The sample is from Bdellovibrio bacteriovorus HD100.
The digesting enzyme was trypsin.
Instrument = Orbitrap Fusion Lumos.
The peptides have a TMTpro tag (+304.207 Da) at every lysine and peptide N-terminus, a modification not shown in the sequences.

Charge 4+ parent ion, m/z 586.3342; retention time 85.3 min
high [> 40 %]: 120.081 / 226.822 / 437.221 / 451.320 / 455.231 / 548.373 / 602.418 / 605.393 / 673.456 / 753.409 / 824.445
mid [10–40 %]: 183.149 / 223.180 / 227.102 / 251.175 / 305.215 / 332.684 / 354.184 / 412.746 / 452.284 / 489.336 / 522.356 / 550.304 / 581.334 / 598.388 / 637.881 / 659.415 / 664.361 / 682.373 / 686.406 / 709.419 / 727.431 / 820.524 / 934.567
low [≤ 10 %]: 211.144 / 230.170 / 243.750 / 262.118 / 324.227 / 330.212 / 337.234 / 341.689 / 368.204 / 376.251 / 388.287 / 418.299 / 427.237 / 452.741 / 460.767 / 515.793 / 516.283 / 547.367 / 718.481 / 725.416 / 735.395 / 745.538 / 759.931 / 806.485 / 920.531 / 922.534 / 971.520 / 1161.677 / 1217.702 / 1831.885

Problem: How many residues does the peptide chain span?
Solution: 15 residues long.

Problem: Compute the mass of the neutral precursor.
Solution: The calculation (m/z − 1.00728) × 4 returns 2341.308 Da.

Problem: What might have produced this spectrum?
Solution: FETAAFPIIQNFHAK [0.99]

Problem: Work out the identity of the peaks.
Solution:
Imm-F: 120.081
intact tag: 305.215
int(PII): 324.227
y3++: 330.212
y1: 451.320
b1: 452.284
y5++: 460.767
y6-NH3++: 516.283
y2: 522.356
y8++: 637.881
y3: 659.415
b3-H2O: 664.361
b3: 682.373
y9++: 686.406
a4: 725.416
b4-H2O: 735.395
b4: 753.409
y4: 806.485
b5: 824.445
y5: 920.531
b6: 971.520
y7: 1161.677
Probably co-isolated: ALIAFNPEFK (3+), giving b2 489.336, y2 598.388, b3 602.418, b4 673.456, y3 727.431, b5 820.524, b6 934.567